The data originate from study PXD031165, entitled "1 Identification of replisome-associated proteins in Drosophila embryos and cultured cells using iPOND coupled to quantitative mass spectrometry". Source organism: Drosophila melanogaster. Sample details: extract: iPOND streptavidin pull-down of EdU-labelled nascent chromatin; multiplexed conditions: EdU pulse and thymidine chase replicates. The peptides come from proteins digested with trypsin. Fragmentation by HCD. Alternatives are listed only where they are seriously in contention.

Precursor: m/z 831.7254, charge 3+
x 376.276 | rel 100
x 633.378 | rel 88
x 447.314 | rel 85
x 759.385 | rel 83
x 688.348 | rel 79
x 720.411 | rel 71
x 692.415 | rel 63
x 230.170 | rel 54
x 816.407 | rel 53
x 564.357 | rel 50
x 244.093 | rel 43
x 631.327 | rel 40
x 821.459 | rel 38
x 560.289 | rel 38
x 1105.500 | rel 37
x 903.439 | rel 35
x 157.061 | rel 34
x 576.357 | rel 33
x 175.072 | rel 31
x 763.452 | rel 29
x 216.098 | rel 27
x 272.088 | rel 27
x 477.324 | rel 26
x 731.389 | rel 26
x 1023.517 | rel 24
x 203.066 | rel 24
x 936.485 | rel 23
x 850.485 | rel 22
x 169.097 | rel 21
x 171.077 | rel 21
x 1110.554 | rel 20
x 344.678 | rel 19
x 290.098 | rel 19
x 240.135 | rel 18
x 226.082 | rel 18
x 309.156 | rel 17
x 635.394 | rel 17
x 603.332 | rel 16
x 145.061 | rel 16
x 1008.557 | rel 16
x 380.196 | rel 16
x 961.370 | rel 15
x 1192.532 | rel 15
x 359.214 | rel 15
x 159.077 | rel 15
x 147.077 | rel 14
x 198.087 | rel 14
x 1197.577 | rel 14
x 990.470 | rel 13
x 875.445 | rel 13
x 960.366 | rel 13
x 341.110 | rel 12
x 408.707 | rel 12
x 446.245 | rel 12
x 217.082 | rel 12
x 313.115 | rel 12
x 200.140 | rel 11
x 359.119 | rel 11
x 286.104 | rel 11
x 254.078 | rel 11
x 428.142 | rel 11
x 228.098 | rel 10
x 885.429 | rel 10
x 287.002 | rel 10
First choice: NESDQGSGNAPAASAGAGTSAGASTK(+229.16)
Confidence in the match: 90%
Formula: C95[13C]4H162N31[15N]O43
Monoisotopic mass: 2492.1578 Da
Precursor mass error: -1.4 ppm
Cleavages seen: 10 of 25
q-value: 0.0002
From protein: Protein purity of essence (poe, Q9VLT5)
Position in protein: 673-698
Protein's organism: Drosophila melanogaster
Peak annotations:
- 216.10: a2
- 226.08: b2-18
- 230.17: intact tag
- 240.14: internal APA
- 244.09: b2
- 313.12: b3-18
- 376.28: y1
- 428.14: b4-18
- 477.32: y2
- 564.36: y3
- 635.39: y4
- 692.42: y5
- 763.45: y6
- 850.49: y7
- 960.37: b10
- 961.37: b10 iso1
- 1008.56: y9